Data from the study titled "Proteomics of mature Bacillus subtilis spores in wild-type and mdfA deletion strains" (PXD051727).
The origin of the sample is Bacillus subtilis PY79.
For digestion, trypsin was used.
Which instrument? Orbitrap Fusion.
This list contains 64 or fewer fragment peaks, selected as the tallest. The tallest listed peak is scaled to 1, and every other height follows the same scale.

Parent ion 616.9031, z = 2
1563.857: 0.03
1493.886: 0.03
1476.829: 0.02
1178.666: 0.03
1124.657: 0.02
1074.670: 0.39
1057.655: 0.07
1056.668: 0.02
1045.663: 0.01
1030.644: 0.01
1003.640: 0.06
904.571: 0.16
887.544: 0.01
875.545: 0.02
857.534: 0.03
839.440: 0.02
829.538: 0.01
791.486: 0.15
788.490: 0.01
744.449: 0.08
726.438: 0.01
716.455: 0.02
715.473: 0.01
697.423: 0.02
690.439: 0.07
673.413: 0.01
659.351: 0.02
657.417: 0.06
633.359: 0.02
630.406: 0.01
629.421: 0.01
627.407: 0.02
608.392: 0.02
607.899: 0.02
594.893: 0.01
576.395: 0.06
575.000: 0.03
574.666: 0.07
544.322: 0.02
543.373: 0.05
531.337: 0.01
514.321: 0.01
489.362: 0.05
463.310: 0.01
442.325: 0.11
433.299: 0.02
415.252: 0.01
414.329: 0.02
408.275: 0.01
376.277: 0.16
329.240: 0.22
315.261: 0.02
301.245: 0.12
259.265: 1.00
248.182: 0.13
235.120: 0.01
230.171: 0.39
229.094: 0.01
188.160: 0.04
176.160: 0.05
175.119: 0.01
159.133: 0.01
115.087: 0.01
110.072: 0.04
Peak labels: 376.277 -> y1, 489.362 -> y2, 576.395 -> y3, 690.439 -> y4, 791.486 -> y5, 904.571 -> y6, 329.240 -> b1, 442.325 -> b2, 543.373 -> b3, 657.417 -> b4, 744.449 -> b5, 857.534 -> b6, 673.413 -> y4-NH3, 887.544 -> y6-NH3, 726.438 -> b5-H2O, 301.245 -> a1, 414.329 -> a2, 629.421 -> a4, 716.455 -> a5, 829.538 -> a6, 607.899 -> prec-H2O^2, 608.392 -> prec-NH3^2, 230.171 -> intact tag
Top hit: (tmt)-VITNSLK(tmt) - 99%
Modified residues: a TMT 6/10/11-plex tag on the N-terminus and a TMT 6/10/11-plex tag on K7; Theoretical neutral mass: 1231.7906 Da; Bond coverage: 6 of 6; Protein match: DNA topoisomerase 4 subunit A (parC, Q45066); Protein positions: 465-471; Taxon: Bacillus subtilis; Order not shown by the fragments: none